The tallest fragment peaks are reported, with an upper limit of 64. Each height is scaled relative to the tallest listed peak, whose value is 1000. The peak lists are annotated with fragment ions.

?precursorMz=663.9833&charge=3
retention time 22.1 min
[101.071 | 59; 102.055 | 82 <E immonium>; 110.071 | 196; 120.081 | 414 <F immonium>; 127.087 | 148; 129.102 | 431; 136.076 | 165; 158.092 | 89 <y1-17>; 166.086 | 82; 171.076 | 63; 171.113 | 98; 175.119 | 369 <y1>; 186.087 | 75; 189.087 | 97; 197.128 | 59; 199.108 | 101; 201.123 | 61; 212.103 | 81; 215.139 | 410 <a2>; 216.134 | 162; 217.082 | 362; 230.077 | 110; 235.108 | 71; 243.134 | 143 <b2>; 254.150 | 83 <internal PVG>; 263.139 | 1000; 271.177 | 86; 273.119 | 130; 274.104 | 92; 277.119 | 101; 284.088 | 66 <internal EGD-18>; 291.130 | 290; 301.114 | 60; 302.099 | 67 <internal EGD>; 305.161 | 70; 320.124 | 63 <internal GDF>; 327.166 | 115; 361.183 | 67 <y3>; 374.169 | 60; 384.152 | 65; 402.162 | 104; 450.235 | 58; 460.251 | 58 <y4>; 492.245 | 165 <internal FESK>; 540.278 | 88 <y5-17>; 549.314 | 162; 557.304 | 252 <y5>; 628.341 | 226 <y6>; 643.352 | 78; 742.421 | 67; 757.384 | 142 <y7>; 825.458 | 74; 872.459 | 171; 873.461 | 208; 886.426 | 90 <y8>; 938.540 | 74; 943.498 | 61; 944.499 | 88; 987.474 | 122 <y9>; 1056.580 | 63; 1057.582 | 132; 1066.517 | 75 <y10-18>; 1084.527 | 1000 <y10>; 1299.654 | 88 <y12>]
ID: LEGDFESKPTEEAPVGER
Confidence in the match: confident
Competing matches: nothing close
Elemental formula: C85H132N22O33
Precursor mass error: -2.3 ppm
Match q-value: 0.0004
Source protein: Titin-like (O3P69_009309, A0AAW0TA07)
Protein positions: 876-893
Residues the ladder does not order: L1-E2, G3-E6, S7-K8, G16-E17

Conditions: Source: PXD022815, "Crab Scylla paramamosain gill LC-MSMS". This one is from Scylla paramamosain. Digestion protease: trypsin. Which instrument and fragmentation? Orbitrap Fusion Lumos and HCD.